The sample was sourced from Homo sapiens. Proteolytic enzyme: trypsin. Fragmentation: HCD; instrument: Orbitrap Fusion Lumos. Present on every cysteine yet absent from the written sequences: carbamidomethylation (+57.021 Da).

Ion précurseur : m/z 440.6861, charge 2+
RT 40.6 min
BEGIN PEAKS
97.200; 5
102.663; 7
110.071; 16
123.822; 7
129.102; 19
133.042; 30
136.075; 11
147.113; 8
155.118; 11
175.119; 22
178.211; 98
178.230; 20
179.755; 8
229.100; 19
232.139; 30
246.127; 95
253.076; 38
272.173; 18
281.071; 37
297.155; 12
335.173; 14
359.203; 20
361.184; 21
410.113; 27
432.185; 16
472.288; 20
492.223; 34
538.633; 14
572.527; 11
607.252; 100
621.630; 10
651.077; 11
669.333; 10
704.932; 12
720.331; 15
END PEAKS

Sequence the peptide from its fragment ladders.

In neutral form, the 2+ precursor at m/z 440.6861 has a mass of 879.358 Da.

For the y series, read from the C-terminus and start from water plus a proton (19.018):
y1 175.119: +156.101 = R
y2 232.139: +57.020 = G
y3 361.184: +129.045 = E
y4 492.223: +131.039 = M
y5 607.252: +115.029 = D
y6 720.331: +113.079 = L/I
What is left from the last y ion to MH+: 160.03 = C(+57.02)

With a calculated mass of 879.358 Da, CLDMEGR is the matched peptide. The ladders do not distinguish L from I.

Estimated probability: 99%
Identified fragments:
133.042	a1
175.119	y1
232.139	y2
246.127	a2
361.184	y3
492.223	y4
607.252	y5
720.331	y6